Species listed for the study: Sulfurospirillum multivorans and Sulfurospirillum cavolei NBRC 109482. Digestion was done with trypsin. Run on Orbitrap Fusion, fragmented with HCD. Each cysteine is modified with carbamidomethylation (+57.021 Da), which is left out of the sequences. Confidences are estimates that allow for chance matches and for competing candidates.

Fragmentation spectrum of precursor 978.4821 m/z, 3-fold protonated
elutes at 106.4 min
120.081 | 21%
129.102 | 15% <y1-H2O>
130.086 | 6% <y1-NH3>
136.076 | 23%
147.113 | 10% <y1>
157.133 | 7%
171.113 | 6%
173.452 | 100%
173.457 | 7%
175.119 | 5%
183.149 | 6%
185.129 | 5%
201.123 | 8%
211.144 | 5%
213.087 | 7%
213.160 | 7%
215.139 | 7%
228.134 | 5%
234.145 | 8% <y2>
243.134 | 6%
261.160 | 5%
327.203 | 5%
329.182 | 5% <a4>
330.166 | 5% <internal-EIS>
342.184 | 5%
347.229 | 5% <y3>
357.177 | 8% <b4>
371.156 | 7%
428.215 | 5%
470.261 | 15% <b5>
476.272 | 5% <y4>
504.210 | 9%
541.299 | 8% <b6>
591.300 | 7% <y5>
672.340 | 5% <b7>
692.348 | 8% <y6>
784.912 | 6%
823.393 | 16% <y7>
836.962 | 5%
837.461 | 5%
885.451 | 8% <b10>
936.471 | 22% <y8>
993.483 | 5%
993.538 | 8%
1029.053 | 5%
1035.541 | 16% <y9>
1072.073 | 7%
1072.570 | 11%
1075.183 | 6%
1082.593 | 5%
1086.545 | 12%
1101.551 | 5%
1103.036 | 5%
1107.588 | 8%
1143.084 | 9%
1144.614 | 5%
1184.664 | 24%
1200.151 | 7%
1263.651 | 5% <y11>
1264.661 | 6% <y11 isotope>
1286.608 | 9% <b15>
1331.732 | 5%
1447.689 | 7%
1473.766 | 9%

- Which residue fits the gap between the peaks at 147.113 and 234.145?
  With a residue mass of 87.032, serine (S) matches the gap of 87.032.

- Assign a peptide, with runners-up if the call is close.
  ADIGIAMGGVGSDAAIEAADIVIMTDEISK (very likely, 90%)

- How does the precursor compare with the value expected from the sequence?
  By calculation the m/z is 978.4876, which means an error of -5.6 ppm.

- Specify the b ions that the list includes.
  b4, b5, b6, b7, b10 and b15.

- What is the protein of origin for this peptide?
  P-type Zn(2+) transporter (cadA, A0A2D3WD32, Sulfurospirillum cavolei), residues 563 to 592; it is shared, with other genes numbering 1.

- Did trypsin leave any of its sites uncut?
  No.